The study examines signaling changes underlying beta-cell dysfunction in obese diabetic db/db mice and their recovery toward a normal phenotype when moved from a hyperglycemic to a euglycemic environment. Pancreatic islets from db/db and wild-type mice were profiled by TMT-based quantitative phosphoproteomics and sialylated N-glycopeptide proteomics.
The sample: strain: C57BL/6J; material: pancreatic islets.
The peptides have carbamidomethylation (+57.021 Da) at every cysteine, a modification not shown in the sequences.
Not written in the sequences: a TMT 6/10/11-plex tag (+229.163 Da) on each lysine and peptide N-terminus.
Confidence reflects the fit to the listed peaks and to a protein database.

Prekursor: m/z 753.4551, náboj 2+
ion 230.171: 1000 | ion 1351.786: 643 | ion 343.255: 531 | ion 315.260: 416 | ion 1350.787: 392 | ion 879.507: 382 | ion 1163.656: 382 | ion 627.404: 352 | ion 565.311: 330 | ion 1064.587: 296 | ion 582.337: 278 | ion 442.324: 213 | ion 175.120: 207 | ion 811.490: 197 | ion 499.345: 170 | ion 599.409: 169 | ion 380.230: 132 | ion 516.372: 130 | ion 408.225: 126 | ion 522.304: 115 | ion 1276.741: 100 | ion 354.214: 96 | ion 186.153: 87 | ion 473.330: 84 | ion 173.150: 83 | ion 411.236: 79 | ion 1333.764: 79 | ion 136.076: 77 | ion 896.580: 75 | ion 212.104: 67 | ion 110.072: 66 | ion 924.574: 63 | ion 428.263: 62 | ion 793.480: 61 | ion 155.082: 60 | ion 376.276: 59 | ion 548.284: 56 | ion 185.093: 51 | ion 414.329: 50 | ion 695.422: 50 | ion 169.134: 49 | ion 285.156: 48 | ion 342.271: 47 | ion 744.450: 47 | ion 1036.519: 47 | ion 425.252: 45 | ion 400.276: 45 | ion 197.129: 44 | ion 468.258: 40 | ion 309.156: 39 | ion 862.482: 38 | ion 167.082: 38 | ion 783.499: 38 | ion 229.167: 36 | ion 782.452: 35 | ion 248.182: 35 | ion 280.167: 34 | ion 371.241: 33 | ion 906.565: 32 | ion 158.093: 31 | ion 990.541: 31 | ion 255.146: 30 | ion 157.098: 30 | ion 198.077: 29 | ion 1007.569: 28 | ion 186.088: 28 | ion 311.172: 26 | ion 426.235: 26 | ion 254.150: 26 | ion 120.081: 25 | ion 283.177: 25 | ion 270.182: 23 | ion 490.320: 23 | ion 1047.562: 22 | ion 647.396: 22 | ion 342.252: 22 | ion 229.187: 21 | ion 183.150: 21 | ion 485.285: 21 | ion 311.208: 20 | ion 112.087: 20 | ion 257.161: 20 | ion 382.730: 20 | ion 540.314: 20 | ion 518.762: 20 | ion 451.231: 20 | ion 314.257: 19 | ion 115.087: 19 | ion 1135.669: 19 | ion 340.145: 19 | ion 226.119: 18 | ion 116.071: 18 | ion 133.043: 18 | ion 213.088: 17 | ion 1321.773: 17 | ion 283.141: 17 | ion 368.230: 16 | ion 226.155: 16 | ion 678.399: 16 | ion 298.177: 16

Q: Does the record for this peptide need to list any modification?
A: Yes (deamidation on Q3).

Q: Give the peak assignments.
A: 175.12: y1 +R, 1007.57: y6, 1163.66: y7 +R, 582.34: y7++, 343.26: b1 +I, 499.35: b2 +R, 158.09: y1-NH3, 990.54: y6-NH3, 315.26: a1, 744.45: precursor-H2O++, 112.09: imm. R-NH3, 230.17: tag ion

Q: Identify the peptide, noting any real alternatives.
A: IRQ(+0.98)KNTMR, good, 85%; alternatively IRQKN(+0.98)TMR, speculative, 5%
Same sequence; the site is what is uncertain.

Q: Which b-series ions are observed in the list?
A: b1 and b2.

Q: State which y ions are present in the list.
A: y1, y6 and y7.

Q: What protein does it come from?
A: Ribonuclease 3 (Drosha, Q5HZJ0), residues 827 to 834.

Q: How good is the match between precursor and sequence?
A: The error is +2.8 ppm relative to the theoretical m/z of 753.4530.